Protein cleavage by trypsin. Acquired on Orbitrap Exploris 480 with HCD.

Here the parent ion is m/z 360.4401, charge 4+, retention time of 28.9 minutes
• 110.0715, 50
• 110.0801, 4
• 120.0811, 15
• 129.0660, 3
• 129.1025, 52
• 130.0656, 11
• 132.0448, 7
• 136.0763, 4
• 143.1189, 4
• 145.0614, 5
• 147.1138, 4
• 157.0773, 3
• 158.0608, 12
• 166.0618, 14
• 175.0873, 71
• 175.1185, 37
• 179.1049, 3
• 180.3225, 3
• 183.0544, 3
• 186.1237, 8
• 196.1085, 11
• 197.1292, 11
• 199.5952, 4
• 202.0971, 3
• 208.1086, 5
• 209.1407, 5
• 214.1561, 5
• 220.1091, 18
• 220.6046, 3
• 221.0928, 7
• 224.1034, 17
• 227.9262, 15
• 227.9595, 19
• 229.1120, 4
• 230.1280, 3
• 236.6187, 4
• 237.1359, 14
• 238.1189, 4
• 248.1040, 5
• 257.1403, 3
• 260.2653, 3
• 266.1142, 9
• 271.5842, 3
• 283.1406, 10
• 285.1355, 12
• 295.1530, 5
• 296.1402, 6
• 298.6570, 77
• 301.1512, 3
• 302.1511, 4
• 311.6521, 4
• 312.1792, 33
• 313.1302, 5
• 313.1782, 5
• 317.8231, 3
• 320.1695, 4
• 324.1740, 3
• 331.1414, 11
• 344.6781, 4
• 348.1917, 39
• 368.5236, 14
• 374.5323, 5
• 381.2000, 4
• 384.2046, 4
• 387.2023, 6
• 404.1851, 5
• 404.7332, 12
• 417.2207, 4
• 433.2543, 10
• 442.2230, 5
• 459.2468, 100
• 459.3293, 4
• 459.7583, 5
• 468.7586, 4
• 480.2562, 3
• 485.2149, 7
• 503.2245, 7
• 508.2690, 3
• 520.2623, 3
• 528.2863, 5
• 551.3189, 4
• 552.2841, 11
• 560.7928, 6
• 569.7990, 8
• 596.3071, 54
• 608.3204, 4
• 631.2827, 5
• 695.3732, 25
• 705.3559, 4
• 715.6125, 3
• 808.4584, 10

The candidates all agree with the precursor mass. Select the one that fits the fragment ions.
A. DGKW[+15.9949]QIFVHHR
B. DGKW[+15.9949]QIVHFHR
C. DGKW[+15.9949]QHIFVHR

Option B. Matches among the b and y ions: 11 for A, 15 for B and 9 for C.

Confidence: high, 90%
Explained peaks: 110.0715 is imm(H) | 120.0811 is imm(F) | 145.0614 is a2 | 175.1185 is y1 | 186.1237 is GK internal | 209.1407 is VH-CO internal | 230.1280 is y3^2+ | 237.1359 is VH internal | 257.1403 is HF-CO internal | 283.1406 is b3-H2O | 285.1355 is HF internal | 295.1530 is y2-NH3 | 298.6570 is y4^2+ | 301.1512 is b3 | 312.1792 is y2 | 331.1414 is W[+15.9949]Q internal | 348.1917 is y5^2+ | 384.2046 is VHF internal | 404.7332 is y6^2+ | 442.2230 is y3-NH3 | 459.2468 is y3 | 468.7586 is y7^2+ | 485.2149 is b4-H2O | 503.2245 is b4 | 569.7990 is y8^2+ | 596.3071 is y4 | 631.2827 is b5 | 695.3732 is y5 | 808.4584 is y6